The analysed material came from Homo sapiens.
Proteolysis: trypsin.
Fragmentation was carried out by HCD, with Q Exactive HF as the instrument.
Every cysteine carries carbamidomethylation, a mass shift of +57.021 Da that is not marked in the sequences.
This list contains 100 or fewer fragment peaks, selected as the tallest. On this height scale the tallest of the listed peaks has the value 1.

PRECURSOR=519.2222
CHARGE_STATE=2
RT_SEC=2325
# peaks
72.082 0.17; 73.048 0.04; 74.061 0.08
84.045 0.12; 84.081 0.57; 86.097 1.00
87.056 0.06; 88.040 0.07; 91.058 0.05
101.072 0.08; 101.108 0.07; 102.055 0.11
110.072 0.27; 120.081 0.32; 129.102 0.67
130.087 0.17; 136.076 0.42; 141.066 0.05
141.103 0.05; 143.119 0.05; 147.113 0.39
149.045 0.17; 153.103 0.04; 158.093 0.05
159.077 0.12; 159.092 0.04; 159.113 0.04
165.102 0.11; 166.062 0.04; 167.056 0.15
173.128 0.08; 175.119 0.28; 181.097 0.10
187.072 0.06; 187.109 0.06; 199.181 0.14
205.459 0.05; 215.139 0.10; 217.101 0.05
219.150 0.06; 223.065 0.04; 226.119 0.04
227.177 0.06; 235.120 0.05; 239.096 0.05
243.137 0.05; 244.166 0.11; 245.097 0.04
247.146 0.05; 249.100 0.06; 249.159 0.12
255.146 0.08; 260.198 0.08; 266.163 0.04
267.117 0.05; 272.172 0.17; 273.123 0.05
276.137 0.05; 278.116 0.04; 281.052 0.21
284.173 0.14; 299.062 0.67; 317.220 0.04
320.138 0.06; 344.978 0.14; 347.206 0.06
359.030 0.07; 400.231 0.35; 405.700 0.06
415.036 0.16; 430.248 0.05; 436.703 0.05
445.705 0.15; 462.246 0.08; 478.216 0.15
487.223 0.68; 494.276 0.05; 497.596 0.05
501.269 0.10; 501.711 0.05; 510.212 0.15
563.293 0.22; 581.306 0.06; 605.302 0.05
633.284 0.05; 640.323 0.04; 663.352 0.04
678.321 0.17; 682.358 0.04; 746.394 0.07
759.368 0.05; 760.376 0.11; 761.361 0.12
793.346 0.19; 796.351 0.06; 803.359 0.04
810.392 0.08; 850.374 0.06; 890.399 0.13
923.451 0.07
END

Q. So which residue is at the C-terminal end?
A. R = arginine.

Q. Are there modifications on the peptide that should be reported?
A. Yes. To report: oxidation on M1.

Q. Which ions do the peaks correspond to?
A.
| m/z | ion |
|---|---|
| 175.119 | y1 |
| 272.172 | y2 |
| 400.231 | y4 |
| 563.293 | y5 |
| 678.321 | y6 |
| 793.346 | y7 |
| 890.399 | y8 |
| 445.705 | y8++ |
| 245.097 | b2 |
| 158.093 | y1-NH3 |
| 255.146 | y2-NH3 |
| 436.703 | y8-H2O++ |
| 181.097 | b2-CH4SO |
| 217.101 | a2 |
| 487.223 | parent-CH4SO++ |
| 510.212 | parent-H2O++ |
| 88.040 | imm(D) |
| 136.076 | imm(Y) |

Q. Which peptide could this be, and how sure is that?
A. M(ox)PDDYGAPR
Estimated confidence: secure
Next best: n/a